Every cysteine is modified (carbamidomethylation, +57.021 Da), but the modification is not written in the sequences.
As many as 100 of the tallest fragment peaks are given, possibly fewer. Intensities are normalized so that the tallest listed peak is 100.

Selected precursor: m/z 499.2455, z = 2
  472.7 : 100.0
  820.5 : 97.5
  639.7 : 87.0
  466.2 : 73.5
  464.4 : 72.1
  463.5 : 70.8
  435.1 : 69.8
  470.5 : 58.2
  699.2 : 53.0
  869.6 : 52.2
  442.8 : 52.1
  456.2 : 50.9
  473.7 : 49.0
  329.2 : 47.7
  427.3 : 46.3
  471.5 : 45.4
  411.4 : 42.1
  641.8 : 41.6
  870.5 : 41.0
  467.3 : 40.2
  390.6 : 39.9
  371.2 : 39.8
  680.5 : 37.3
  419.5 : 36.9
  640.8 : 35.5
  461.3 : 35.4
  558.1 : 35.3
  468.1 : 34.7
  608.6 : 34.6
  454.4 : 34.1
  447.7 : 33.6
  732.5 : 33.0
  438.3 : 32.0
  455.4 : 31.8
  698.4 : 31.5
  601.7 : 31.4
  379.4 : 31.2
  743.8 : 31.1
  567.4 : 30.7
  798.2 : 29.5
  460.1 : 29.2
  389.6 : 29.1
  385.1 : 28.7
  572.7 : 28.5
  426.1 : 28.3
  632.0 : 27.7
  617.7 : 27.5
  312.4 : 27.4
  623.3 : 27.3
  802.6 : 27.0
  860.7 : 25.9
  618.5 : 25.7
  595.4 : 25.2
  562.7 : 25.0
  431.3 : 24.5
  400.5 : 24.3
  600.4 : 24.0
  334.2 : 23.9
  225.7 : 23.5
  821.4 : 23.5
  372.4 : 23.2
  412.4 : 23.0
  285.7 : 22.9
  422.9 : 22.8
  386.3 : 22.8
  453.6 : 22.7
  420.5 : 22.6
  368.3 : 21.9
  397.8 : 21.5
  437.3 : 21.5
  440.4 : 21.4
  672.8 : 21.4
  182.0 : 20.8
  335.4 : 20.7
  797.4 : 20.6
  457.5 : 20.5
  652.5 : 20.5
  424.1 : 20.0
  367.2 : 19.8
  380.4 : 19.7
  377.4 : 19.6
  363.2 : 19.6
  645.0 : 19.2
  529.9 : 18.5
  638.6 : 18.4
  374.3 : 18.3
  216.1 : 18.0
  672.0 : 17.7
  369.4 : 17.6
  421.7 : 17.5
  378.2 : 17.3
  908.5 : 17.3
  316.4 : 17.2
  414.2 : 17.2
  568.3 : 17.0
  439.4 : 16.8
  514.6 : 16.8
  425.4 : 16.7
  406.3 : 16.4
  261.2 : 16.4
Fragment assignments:
ion	m/z
y3	261.2
y7	699.2
y8	869.6
y8++	435.1
b4	427.3
Assignment: KK(+42.01)GAT(+79.97)EGGK (60%) or K(+42.01)KGAT(+79.97)EGGK (30%) or KKGAT(+79.97)EGGK(+42.01) (10%)

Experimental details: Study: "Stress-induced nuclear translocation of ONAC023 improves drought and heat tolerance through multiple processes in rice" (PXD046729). The sample is from Oryza sativa. Conditions of this sample: strain: Zhonghua 11 (japonica); material: seedlings; extract: anti-FLAG immunoprecipitation, in-gel trypsin digest. For these measurements the instrument was LTQ Orbitrap Velos. The fragment scans are low resolution (about ±0.5 m/z).